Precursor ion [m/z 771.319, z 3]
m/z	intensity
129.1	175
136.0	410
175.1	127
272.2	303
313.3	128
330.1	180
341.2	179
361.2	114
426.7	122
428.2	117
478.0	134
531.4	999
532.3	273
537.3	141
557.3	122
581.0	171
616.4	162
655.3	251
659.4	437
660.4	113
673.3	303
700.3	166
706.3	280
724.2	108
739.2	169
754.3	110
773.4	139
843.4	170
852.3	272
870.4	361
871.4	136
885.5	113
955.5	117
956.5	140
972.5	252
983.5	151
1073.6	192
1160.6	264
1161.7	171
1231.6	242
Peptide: RDS[+79.9663]SESQLASTES[+79.9663]DKPTTGR
Confidence: 60%
Also possible: RDSS[+79.9663]ESQLASTES[+79.9663]DKPTTGR [25%]; RDS[+79.9663]SESQLAST[+79.9663]ESDKPTTGR [10%]
Protein match: Protein ARK2N (Ark2n, Q8BH50) | Taxon: Mus musculus
Identified fragments (first sequence): 129.1 -> a(1) | 175.1 -> y(1) | 272.2 -> b(2) | 341.2 -> b(3)-H3PO4 | 428.2 -> b(4)-H3PO4 | 531.4 -> y(5) | 532.3 -> y(5) isotope | 537.3 -> y(10)-H3PO4++ | 557.3 -> b(5)-H3PO4 | 581.0 -> y(11)-H3PO4++ | 616.4 -> y(12)-H3PO4++ | 655.3 -> b(5) | 659.4 -> y(6) | 660.4 -> y(6) isotope | 673.3 -> y(13)-H3PO4++ | 724.2 -> b(6)-H2O | 843.4 -> y(8)-H3PO4 | 852.3 -> b(7)-H2O | 870.4 -> b(7) | 871.4 -> b(7) isotope | 885.5 -> b(8)-H3PO4 | 955.5 -> a(8) | 956.5 -> b(9)-H3PO4 | 972.5 -> y(9)-H3PO4 | 983.5 -> b(8) | 1073.6 -> y(10)-H3PO4 | 1160.6 -> y(11)-H3PO4 | 1161.7 -> y(11)-H3PO4 isotope | 1231.6 -> y(12)-H3PO4

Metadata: Source species: Mus musculus. Acquisition instrument: Orbitrap Fusion Lumos. Fragment tolerance: 0.5 m/z.